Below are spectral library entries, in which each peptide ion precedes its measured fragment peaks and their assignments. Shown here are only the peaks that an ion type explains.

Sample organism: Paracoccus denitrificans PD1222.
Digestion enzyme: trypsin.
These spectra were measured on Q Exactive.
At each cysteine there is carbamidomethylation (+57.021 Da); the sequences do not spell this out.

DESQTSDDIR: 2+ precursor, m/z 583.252
288.204 100 y2
217.082 88 a2
245.077 78 b2
706.340 64 y6
175.119 43 y1
921.424 39 y8
605.291 19 y5
84.045 13 imm. E-H2O
216.099 10 internal-SQ
102.056 9 imm. E
Confidence in the match: 0.99

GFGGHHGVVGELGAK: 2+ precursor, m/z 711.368
147.113 100 y1
275.172 99 y3
829.473 94 y9
129.103 83 y1-H2O
388.255 76 y4
966.529 59 y10
456.200 56 b5
110.072 51 imm. H
130.086 48 y1-NH3
593.260 46 b6
749.346 44 b8
702.360 44 precursor-H2O(2+)
428.205 42 a5
1034.475 37 b11
574.317 36 y6
565.264 30 a6
218.150 29 y2
177.103 18 a2
552.305 17 y11(2+)
483.771 14 y10(2+)
673.388 12 y7
Confidence in the match: 0.99

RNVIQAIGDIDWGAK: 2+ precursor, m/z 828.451
1195.639 100 b11
461.249 93 y4
129.103 64 y1-H2O
967.534 50 b9
275.173 46 y3
159.092 28 imm. W
147.113 25 y1
171.113 22 internal-IG
143.119 20 internal-IG-CO
689.362 19 y6
611.367 17 b5
682.405 16 b6
218.152 15 y2
130.087 15 y1-NH3
Confidence in the match: 0.90

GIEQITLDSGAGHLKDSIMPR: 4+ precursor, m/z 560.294
742.371 100 y14(2+)
684.860 63 y13(2+)
471.269 54 y8-H2O(2+)
171.113 53 b2
175.119 53 y1
300.156 46 b3
849.439 43 y16(2+)
603.330 42 y5
846.443 32 y7
272.174 26 y2
641.341 18 y12(2+)
718.357 17 y6
959.534 15 y8
428.216 14 b4
676.337 14 y13-NH3(2+)
613.326 13 y11(2+) M+1
330.164 12 internal-TLD
541.300 12 b5
612.830 11 y11(2+)
577.319 10 y10(2+)
158.092 10 y1-NH3
Confidence in the match: 0.99

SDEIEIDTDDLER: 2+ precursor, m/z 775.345
332.109 100 b3
1105.503 76 y9
203.066 71 b2
863.376 65 y7
976.460 48 y8
175.120 31 y1
243.134 29 internal-EI
748.349 26 y6
445.194 23 b4
304.162 19 y2
215.140 17 internal-EI-CO
245.077 16 internal-DE
532.273 15 y4
1087.495 14 y9-H2O
417.246 13 y3
175.072 13 a2
1218.592 8 y10
574.234 7 b5
314.099 6 b3-H2O
417.196 6 a4
1088.479 6 y9-NH3
647.297 6 y5
427.181 6 b4-H2O
304.114 6 a3
225.123 4 internal-EI-H2O
Confidence in the match: 0.99